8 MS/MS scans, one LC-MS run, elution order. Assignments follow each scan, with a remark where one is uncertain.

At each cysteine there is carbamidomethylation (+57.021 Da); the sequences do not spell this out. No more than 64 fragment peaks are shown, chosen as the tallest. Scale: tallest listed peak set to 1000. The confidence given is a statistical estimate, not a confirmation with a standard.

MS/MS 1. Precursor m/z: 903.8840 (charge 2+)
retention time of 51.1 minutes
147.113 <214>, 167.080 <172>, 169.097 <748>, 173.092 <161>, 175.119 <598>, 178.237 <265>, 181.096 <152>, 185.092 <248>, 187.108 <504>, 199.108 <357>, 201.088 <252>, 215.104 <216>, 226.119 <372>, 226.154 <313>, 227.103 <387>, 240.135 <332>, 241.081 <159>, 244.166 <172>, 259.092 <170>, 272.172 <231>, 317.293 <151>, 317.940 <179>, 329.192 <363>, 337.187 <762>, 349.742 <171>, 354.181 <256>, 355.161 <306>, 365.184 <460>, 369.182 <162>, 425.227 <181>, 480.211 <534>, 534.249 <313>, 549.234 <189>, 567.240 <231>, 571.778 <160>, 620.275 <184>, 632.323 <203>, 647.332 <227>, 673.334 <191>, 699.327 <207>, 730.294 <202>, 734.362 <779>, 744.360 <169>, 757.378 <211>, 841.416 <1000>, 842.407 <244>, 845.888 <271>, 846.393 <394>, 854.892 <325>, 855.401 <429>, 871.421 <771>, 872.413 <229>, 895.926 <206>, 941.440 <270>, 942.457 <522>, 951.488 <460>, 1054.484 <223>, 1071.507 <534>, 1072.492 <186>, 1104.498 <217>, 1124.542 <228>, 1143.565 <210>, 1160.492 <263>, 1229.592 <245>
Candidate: (pyro)-QLS(ph)ADSAEAHSLNMNR (0.85); alternatively (pyro)-QLSADS(ph)AEAHSLNMNR (0.10)
Localization is not certain.
Error: +7.2 ppm
Share of listed intensity explained: 34%
Assignments (top candidate): y1 175.119; b4-98 365.184; b5-98 480.211; y4 534.249; b6-98 567.240; y10^2 571.778; y5 647.332; y13-18^2 699.327; y6 734.362; p-98^2 854.892; p-98^2 M+1 855.401; y7 871.421; y8 942.457; y9-17 1054.484; y9 1071.507; y10-18 1124.542; y11 1229.592

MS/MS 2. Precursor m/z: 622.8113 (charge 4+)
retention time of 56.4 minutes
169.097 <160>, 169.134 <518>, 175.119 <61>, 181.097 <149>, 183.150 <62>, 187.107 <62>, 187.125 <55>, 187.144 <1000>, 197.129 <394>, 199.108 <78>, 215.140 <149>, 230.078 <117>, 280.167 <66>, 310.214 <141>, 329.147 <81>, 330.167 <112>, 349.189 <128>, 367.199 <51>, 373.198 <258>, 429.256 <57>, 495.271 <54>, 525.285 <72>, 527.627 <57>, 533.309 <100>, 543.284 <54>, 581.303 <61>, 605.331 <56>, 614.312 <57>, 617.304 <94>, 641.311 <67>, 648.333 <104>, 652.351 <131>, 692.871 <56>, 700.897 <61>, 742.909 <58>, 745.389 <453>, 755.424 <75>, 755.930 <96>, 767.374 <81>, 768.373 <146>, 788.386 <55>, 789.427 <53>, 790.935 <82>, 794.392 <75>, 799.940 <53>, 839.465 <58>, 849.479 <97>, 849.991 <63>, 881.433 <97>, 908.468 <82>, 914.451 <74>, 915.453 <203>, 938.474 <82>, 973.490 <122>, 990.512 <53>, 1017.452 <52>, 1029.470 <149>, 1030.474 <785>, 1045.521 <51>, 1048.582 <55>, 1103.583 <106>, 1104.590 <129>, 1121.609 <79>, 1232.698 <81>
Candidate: TLDNVAIAEEEKMEAVPDTERK (0.90)
Error: -0.1 ppm
Share of listed intensity explained: 37%
Assignments: a2 187.144; b2-18 197.129; b2 215.140; DNV internal 329.147; b3 330.167; y6^2 373.198; y4 533.309; b5 543.284; b6 614.312; y5 648.333; y11^2 652.351; y6 745.389; y15^2 881.433; y17^2 973.490

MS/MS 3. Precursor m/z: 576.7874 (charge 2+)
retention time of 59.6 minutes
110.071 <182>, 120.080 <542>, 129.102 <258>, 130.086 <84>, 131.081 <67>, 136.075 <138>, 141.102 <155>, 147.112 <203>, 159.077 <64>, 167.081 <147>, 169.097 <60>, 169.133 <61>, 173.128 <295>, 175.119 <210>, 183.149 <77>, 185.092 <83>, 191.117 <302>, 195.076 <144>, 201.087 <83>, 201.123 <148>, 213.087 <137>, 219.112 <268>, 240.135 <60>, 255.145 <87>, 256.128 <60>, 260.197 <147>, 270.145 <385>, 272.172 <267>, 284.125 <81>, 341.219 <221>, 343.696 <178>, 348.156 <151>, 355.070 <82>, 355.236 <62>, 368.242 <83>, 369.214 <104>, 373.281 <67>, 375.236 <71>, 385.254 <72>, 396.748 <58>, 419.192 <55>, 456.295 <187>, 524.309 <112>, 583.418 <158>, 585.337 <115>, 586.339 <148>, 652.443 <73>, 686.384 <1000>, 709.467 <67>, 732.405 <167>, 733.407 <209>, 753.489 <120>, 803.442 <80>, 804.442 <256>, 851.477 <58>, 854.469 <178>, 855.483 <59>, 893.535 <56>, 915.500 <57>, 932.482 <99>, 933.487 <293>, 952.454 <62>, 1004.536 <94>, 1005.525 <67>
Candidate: SLS(ph)VPVDLSR (0.99)
Error: +1.3 ppm
Share of listed intensity explained: 27%
Assignments: a2 173.128; y1 175.119; b2 201.123; b3-98 270.145; y6^2 343.696; b4-98 369.214; y3 375.236; y6 686.384; y8-98 854.469; y8 952.454

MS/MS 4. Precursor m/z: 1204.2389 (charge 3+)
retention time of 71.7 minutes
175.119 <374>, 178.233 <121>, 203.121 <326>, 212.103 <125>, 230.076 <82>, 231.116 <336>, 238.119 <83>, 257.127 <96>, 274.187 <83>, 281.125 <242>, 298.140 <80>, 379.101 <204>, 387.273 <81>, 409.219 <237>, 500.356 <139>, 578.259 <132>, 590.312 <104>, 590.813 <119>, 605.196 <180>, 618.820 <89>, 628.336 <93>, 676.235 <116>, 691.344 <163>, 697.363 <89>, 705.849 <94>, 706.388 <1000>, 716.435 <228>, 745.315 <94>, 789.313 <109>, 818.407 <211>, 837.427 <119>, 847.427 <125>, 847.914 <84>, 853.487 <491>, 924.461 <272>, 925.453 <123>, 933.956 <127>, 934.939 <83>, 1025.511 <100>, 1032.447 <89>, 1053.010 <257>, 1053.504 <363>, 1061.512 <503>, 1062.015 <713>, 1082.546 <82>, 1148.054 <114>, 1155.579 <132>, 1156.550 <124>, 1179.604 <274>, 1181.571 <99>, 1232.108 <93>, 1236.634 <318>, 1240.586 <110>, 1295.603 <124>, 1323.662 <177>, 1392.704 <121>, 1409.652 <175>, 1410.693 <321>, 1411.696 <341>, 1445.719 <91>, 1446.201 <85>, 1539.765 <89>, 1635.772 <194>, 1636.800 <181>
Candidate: VMLPNS(ph)PEALGQATPGTSSGPGASSGPGGDHSELIVR (0.65); alternatively VMLPNSPEALGQAT(ph)PGTSSGPGASSGPGGDHSELIVR (0.25)
Localization is not certain.
Assignments (top candidate): y1 175.119; a2 203.121; PN internal 212.103; GGD internal 230.076; b2 231.116; y2 274.187; PEA internal 298.140; PNS(ph) internal 379.101; y3 387.273; y4 500.356; y11^2 590.312; y11^2 M+1 590.813; PNS(ph)PE internal 605.196; y12^2 618.820; PNS(ph)PEA internal 676.235; y14^2 705.849; y6 716.435; y17^2 818.407; y7 853.487; y20^2 933.956; y23-17^2 1053.010; y23-17^2 M+1 1053.504; y23^2 1061.512; y23^2 M+1 1062.015; y10 1082.546; y11 1179.604; y12 1236.634; y13 1323.662; y14 1410.693; y14 M+1 1411.696

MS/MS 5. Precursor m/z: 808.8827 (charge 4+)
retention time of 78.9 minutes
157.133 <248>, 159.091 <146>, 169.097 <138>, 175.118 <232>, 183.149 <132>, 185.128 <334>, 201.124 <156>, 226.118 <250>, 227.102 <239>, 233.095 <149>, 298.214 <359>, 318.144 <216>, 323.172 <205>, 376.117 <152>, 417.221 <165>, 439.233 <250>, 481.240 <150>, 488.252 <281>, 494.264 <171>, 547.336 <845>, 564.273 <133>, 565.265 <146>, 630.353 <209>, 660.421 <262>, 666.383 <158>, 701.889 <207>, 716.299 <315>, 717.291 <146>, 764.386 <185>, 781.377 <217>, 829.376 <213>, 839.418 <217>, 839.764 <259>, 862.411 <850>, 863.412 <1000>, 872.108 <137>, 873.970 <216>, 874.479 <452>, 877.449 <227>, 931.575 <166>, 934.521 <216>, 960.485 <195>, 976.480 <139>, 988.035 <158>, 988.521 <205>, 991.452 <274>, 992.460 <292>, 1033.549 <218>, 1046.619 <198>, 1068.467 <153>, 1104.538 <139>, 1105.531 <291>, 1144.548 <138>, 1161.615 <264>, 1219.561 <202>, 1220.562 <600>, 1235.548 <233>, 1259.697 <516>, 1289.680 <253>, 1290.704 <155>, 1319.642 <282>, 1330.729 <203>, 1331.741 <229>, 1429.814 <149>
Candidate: MEDPGSVLSTACGT(ph)PGYVAPEVLAQKPYSK (0.50); alternatively MEDPGSVLS(ph)TACGTPGYVAPEVLAQKPYSK (0.15); alternatively MEDPGSVLST(ph)ACGTPGYVAPEVLAQKPYSK (0.15)
Localization is not certain.
Assignments (top candidate): a2 233.095; b3 376.117; y4 494.264; y11^2 630.353; b7 716.299; b8 829.376; y16^2 873.970; y16^2 M+1 874.479; y8 934.521; y11 1259.697; y12 1330.729; y12 M+1 1331.741; y13 1429.814

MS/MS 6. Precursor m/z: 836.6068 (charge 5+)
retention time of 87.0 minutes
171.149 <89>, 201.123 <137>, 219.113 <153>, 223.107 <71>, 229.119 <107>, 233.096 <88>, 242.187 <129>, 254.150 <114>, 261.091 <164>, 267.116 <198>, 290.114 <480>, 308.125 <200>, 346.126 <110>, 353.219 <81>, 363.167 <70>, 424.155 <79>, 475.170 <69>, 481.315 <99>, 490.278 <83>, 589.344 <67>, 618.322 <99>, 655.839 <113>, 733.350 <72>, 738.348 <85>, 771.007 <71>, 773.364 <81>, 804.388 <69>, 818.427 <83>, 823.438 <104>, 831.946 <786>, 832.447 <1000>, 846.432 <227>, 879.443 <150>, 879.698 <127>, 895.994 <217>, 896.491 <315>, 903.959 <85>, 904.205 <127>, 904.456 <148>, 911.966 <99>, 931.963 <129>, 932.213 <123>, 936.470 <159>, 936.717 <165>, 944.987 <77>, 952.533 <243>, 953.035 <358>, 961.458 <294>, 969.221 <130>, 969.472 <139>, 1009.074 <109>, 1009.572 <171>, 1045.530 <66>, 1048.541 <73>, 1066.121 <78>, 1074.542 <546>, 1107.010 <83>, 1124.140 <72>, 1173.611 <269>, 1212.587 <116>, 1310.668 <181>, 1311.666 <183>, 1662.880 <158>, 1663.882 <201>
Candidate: GSYMEVEDNRS(ph)QVETEDLILKPGVVHVIDIDRGEEK (0.50); alternatively GSYMEVEDNRSQVET(ph)EDLILKPGVVHVIDIDRGEEK (0.25); alternatively GS(ph)YMEVEDNRSQVETEDLILKPGVVHVIDIDRGEEK (0.10)
Localization is not certain.
Assignments (top candidate): PGV internal 254.150; b3-18 290.114; b3 308.125; TED internal 346.126; PGVV internal 353.219; YME internal 424.155; ETED internal 475.170; PGVVH internal 490.278; PGVVHV internal 589.344; y5 618.322; y11^2 655.839; y6 733.350; y15-17^2 823.438; y15^2 831.946; y15^2 M+1 832.447; y7 846.432; y16^2 895.994; y16^2 M+1 896.491; y17^2 952.533; y17^2 M+1 953.035; y8 961.458; y18^2 1009.074; y18^2 M+1 1009.572; y9 1074.542; y10 1173.611; y11 1310.668; y11 M+1 1311.666; y15 1662.880; y15 M+1 1663.882

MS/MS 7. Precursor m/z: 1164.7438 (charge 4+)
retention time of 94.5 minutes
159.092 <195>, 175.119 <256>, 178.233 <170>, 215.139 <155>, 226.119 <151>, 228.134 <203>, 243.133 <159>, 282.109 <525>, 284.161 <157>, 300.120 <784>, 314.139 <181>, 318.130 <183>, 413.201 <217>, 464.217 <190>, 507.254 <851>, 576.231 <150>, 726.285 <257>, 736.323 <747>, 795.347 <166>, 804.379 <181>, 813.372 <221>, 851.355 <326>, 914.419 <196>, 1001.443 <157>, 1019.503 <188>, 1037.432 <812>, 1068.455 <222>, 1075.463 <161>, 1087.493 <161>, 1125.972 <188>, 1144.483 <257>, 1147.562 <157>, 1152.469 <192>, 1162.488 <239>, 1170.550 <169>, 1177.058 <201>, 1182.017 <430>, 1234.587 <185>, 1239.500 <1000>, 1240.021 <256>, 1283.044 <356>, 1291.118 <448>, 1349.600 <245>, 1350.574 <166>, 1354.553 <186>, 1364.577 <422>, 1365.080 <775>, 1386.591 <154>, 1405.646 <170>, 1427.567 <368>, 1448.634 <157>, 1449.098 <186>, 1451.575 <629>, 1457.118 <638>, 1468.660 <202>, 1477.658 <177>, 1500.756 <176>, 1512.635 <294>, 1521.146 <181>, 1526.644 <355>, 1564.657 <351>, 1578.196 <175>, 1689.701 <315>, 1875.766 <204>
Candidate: (ac)-SSTLS(ph)PTDFDSLEIQGQYSDINNRWDLPDSDWDNDSSSAR (0.70); alternatively (ac)-SSTLSPT(ph)DFDSLEIQGQYSDINNRWDLPDSDWDNDSSSAR (0.10)
Localization is not certain.
Assignments (top candidate): immonium W 159.092; y1 175.119; TL internal 215.139; IN internal 228.134; LE internal 243.133; b3-18 300.120; b3 318.130; b4-18 413.201; y5 507.254; PTDFD internal 576.231; y13^2 726.285; y7 736.323; b8-98 813.372; y8 851.355; y9 1037.432; y18^2 1068.455; b10-98 1075.463; y10 1152.469; b11-98 1162.488; y20^2 1182.017; y11 1239.500; y22^2 1283.044; y23^2 1364.577; y23^2 M+1 1365.080; y25-17^2 1448.634; y13 1451.575; y25^2 1457.118; y26-17^2 1512.635; y26^2 1521.146; y14 1564.657

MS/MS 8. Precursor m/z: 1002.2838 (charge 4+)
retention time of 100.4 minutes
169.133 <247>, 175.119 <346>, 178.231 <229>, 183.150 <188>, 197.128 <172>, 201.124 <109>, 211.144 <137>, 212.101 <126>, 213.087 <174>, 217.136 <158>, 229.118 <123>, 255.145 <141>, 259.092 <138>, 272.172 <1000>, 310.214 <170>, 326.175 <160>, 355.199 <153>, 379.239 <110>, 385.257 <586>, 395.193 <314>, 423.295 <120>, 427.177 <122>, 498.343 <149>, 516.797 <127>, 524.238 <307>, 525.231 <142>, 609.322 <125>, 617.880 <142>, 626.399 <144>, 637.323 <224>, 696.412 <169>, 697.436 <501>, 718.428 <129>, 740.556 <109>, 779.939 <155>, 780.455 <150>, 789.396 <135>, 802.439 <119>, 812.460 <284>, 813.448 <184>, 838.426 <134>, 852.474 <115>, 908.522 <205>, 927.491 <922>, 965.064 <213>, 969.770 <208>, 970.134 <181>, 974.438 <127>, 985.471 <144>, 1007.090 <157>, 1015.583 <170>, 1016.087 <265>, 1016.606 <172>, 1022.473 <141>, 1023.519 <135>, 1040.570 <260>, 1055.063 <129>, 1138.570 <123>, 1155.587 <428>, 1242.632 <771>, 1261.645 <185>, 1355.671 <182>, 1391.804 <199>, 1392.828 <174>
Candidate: SAPVLIHTSKPFLPDIVLTPLS(ph)DELSDIDDAQILPR (0.70); alternatively SAPVLIHTSKPFLPDIVLT(ph)PLSDELSDIDDAQILPR (0.30)
Localization is not certain.
Assignments (top candidate): PV-28 internal 169.133; y1 175.119; LP-28 internal 183.150; PV internal 197.128; LS internal 201.124; LP internal 211.144; PD internal 213.087; DI internal 229.118; y2-17 255.145; y2 272.172; PVL internal 310.214; b4 355.199; y3 385.257; PVLI internal 423.295; y4 498.343; y5 626.399; b13^2 696.412; y6 697.436; b7 718.428; b15^2 802.439; y7 812.460; b17^2 908.522; y8 927.491; b18^2 965.064; b19-17^2 1007.090; b19^2 1015.583; b19^2 M+1 1016.087; y9 1040.570; y10-17 1138.570; y10 1155.587; y11 1242.632; y24-18^2 1355.671; b13 1391.804

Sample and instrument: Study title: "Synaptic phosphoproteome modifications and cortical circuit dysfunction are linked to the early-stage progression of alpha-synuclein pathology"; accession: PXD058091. The sample analysed here came from Mus musculus. Mice were injected in the cortex or striatum with mouse alpha-synuclein preformed fibrils (PFFs) or monomeric alpha-synuclein as control to model early synucleinopathy. Phosphoproteomics of sensorimotor cortex homogenates 3 months post-injection compares PFF- versus monomer-injected animals for each injection site. Sample details: strain: C57; material: sensorimotor cortex homogenate; treatment: monomeric alpha-synuclein (control); time: 3 months post-injection; extract: phosphopeptide enrichment (PolyMAC). The peptides come from proteins digested with trypsin. Spectra were acquired by HCD fragmentation; the instrument was Orbitrap Fusion Lumos.